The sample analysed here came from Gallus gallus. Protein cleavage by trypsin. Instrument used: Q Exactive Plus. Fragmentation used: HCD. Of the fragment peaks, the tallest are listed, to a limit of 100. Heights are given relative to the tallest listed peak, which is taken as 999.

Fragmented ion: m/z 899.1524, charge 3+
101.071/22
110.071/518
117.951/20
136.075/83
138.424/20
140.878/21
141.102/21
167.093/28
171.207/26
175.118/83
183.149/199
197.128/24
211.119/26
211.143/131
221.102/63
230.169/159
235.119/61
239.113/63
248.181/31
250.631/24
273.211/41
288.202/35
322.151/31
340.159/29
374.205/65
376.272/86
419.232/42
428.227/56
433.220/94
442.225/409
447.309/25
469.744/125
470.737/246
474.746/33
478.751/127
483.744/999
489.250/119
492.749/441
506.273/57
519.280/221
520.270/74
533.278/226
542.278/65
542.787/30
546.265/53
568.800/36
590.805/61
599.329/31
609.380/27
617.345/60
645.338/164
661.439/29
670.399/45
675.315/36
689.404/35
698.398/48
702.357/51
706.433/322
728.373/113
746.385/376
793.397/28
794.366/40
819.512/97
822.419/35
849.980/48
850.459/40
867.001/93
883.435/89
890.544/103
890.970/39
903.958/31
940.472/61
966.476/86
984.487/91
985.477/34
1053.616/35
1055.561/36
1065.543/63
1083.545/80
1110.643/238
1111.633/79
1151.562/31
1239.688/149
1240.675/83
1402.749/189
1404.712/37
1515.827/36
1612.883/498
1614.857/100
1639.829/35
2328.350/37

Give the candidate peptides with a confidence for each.
[TMT6plex]-SGDGVTHTVPIYEGYALPHAILR
Chance of being right: 0.99
Competing matches: nothing close

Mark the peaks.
{"110.07": "Imm-H", "136.08": "Imm-Y", "175.12": "y1", "183.15": "PI-CO internal", "197.13": "VP internal", "211.12": "TH-CO internal", "211.14": "PI internal", "221.10": "TH-H2O internal", "230.17": "cleaved tag", "235.12": "PH internal", "239.11": "TH internal", "288.20": "y2", "322.15": "THT-H2O internal", "340.16": "THT internal", "374.21": "PIY internal", "433.22": "b7-H2O^2+", "442.23": "b7^2+", "483.74": "b8-H2O^2+", "489.25": "b3", "492.75": "b8^2+", "533.28": "b9-H2O^2+", "542.28": "b9^2+", "546.27": "b4", "590.81": "b10^2+", "609.38": "y5", "617.35": "a5", "645.34": "b5", "689.40": "y6-NH3", "706.43": "y6", "728.37": "b6-H2O", "746.39": "b6", "793.40": "b13^2+", "819.51": "y7", "883.44": "b7", "890.54": "y8", "966.48": "b8-H2O", "984.49": "b8", "1053.62": "y9", "1055.56": "a9", "1065.54": "b9-H2O", "1083.55": "b9", "1110.64": "y10", "1239.69": "y11", "1402.75": "y12", "1515.83": "y13", "1612.88": "y14"}

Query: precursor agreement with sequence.
Theoretical m/z = 899.1517, thus error = +0.8 ppm.